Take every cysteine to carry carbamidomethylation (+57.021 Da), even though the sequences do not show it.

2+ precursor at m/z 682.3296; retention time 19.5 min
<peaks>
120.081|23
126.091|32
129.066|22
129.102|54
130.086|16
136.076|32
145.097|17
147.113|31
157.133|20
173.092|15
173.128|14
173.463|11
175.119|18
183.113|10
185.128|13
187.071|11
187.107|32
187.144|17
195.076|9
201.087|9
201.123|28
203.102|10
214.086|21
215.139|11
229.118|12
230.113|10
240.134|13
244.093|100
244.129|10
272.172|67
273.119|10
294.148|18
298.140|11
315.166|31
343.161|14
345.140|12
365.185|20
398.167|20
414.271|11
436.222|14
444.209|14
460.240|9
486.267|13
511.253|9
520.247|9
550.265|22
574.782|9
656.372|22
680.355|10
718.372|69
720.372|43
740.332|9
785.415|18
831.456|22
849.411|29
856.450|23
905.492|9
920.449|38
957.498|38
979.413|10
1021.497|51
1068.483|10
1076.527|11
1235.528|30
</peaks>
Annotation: 244.093 b3, 129.102 y1-H2O, 1021.497 y10, 720.372 y7, 920.449 y9, 957.498 y10-CH4SO, 147.113 y1, 315.166 a4, 849.411 y8, 856.450 y9-CH4SO, 656.372 y7-CH4SO, 129.066 b2, 550.265 y5, 365.185 y3, 294.148 y2, 785.415 y8-CH4SO, 130.086 y1-NH3, 444.209 b5, 343.161 b4, 436.222 y4, 486.267 y5-CH4SO, 511.253 y10++
Best match: GAN(deam)VTAEGINAAM(ox)K
How sure: 99%
Competing matches: -
PTMs: deamidation on N3 and oxidation on M13
Backbone bonds with an ion: 11 of 13
Neutral mass: 1362.645 Da

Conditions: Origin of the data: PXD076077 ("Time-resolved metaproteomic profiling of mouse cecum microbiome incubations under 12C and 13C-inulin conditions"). Digestion was done with trypsin. The spectra come from Orbitrap Fusion, and fragmentation was by HCD.